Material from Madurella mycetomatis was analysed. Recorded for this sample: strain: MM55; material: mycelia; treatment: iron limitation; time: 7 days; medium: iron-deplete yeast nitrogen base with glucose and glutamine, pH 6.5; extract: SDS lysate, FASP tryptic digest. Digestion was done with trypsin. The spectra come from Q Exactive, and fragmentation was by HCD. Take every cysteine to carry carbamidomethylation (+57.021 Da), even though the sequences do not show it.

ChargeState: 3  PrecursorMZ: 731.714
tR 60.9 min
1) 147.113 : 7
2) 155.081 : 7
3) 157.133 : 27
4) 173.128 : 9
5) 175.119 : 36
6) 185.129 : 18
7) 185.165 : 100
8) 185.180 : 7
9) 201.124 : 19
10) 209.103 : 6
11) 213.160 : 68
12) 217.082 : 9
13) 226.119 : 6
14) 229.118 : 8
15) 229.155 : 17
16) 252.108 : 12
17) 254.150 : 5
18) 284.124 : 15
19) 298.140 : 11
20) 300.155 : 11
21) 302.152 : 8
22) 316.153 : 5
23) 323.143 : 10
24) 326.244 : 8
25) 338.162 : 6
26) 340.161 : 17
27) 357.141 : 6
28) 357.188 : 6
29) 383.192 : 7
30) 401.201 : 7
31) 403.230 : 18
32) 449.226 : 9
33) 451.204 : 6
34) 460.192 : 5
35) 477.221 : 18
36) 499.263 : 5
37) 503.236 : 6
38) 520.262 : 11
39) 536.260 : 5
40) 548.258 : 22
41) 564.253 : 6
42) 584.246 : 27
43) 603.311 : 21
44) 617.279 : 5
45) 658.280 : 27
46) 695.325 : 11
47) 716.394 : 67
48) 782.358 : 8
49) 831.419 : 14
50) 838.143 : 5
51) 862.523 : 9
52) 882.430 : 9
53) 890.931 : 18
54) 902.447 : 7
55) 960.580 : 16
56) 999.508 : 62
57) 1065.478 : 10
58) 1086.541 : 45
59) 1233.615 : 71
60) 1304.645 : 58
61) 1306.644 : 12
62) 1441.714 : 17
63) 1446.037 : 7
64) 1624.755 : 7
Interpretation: IVLSPGANHAFSPADLAELDR
Conf.: 99%
Could also be: nothing close
Modifications: none; Molecular formula: C97H153N27O31; Share of listed intensity explained: 72%; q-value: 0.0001; Precursor neutral mass: 2192.120 Da
Fragment assignments:
1) 147.113 : 7 ?
2) 155.081 : 7 internal PG
3) 157.133 : 27 internal LA-CO
4) 173.128 : 9 internal LS-CO
5) 175.119 : 36 y1
6) 185.129 : 18 internal LA
7) 185.165 : 100 a2
8) 185.180 : 7 ?
9) 201.124 : 19 internal LS
10) 209.103 : 6 internal HA
11) 213.160 : 68 b2
12) 217.082 : 9 ?
13) 226.119 : 6 internal PGA
14) 229.118 : 8 internal DL
15) 229.155 : 17 ?
16) 252.108 : 12 internal NH
17) 254.150 : 5 ?
18) 284.124 : 15 internal PAD
19) 298.140 : 11 ?
20) 300.155 : 11 internal ADL
21) 302.152 : 8 ?
22) 316.153 : 5 ?
23) 323.143 : 10 ?
24) 326.244 : 8 b3
25) 338.162 : 6 ?
26) 340.161 : 17 internal PGAN
27) 357.141 : 6 ?
28) 357.188 : 6 ?
29) 383.192 : 7 ?
30) 401.201 : 7 ?
31) 403.230 : 18 y3
32) 449.226 : 9 ?
33) 451.204 : 6 ?
34) 460.192 : 5 ?
35) 477.221 : 18 internal PGANH
36) 499.263 : 5 ?
37) 503.236 : 6 ?
38) 520.262 : 11 ?
39) 536.260 : 5 ?
40) 548.258 : 22 internal PGANHA
41) 564.253 : 6 ?
42) 584.246 : 27 ?
43) 603.311 : 21 y5
44) 617.279 : 5 ?
45) 658.280 : 27 ?
46) 695.325 : 11 ?
47) 716.394 : 67 y6
48) 782.358 : 8 ?
49) 831.419 : 14 y7
50) 838.143 : 5 ?
51) 862.523 : 9 ?
52) 882.430 : 9 y17-NH3(2+)
53) 890.931 : 18 y17(2+)
54) 902.447 : 7 y8
55) 960.580 : 16 ?
56) 999.508 : 62 y9
57) 1065.478 : 10 ?
58) 1086.541 : 45 y10
59) 1233.615 : 71 y11
60) 1304.645 : 58 y12
61) 1306.644 : 12 ?
62) 1441.714 : 17 y13
63) 1446.037 : 7 ?
64) 1624.755 : 7 ?